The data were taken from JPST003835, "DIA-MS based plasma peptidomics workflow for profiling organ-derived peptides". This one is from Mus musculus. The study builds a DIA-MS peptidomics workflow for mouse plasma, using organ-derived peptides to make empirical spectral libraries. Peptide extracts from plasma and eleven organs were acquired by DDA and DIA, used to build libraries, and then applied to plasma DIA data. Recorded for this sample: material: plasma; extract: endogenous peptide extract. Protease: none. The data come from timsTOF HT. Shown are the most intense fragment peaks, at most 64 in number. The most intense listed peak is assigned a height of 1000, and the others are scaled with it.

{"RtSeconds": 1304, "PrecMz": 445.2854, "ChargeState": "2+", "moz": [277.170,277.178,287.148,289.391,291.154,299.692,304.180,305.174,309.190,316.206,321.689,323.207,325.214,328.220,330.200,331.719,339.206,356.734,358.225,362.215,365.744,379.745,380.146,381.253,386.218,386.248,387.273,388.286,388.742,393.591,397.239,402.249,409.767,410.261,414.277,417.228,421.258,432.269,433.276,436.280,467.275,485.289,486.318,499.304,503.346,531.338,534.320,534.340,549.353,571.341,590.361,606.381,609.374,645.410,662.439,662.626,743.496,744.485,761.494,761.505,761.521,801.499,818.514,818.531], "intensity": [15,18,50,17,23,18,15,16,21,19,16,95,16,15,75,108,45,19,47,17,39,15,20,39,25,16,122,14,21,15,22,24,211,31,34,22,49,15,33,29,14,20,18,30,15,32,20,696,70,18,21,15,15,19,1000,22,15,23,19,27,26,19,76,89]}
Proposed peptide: AGVKFRVL (almost certain, 99%)
Modified residues: none
Chemical formula: C42H72N12O9
Calculated monoisotopic mass: 888.5545 Da
Precursor error: +1.9 ppm
Matched intensity: 71%
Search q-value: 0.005
Protein: Phosphatidylinositol N-acetylglucosaminyltransferase subunit Q (Pigq, Q9QYT7)
Location: 511-518
Organism: Mus musculus
Observed mass: 888.556 Da
Residues whose order the peaks leave open: none
Peaks accounted for: 662.439 y5+, 534.340 y4+, 409.767 y7++, 387.273 y3+, 331.719 y5++, 323.207 y5-NH3++, 818.531 y7+, 330.200 b6++, 339.206 b4-NH3+, 381.253 y6++, 531.338 int VKFR, 436.280 p-H2O++, 761.505 y6+, 744.485 y6-NH3+, 485.289 b5-H2O+, 645.410 y5-NH3+, 801.499 y7-NH3+, 321.689 b6-NH3++, 304.180 int FR, 379.745 b7++